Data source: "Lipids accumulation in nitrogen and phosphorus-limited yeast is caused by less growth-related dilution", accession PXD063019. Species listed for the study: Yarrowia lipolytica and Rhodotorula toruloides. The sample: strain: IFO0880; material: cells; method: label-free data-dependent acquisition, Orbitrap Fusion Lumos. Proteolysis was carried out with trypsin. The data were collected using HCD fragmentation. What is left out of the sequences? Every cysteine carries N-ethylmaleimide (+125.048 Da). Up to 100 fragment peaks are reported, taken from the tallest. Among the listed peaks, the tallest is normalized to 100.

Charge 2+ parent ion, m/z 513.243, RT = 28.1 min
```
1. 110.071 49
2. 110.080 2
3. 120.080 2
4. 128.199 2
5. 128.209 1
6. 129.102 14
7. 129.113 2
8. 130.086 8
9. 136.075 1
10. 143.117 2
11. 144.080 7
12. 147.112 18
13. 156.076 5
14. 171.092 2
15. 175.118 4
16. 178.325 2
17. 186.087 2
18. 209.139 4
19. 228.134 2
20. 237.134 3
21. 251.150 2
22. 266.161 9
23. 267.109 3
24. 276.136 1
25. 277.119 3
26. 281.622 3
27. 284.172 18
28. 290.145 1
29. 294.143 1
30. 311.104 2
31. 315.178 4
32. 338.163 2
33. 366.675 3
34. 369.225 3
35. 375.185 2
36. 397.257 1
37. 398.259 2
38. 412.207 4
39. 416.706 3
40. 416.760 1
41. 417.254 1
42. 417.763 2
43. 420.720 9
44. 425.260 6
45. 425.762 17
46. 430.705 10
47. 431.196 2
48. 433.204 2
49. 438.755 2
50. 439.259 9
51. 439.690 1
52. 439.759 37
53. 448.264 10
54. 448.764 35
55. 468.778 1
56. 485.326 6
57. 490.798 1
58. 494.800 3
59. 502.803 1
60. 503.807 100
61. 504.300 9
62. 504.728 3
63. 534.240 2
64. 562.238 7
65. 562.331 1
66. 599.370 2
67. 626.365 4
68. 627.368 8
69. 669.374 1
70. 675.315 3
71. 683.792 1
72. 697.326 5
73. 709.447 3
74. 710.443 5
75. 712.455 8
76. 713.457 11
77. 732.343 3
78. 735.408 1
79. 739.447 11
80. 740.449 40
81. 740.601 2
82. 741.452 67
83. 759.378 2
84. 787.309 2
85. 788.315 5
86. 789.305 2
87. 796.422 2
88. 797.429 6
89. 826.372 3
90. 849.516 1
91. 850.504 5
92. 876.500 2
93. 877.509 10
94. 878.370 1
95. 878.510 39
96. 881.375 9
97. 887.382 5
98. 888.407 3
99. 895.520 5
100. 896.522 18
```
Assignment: HETGHIGQF
Est. probability: 0.40
Not ruled out: none in contention
Neutral mass: 1024.471 Da
Ion assignments:
110.071 immonium H
120.080 immonium F
267.109 b2+
276.136 y2-H2O+
277.119 y2-NH3+
281.622 b5++
294.143 y2+
338.163 b6++
366.675 b7++
430.705 b8++
504.728 precursor-NH3++
534.240 a5+
562.238 b5+
675.315 b6+
732.343 b7+
759.378 y7+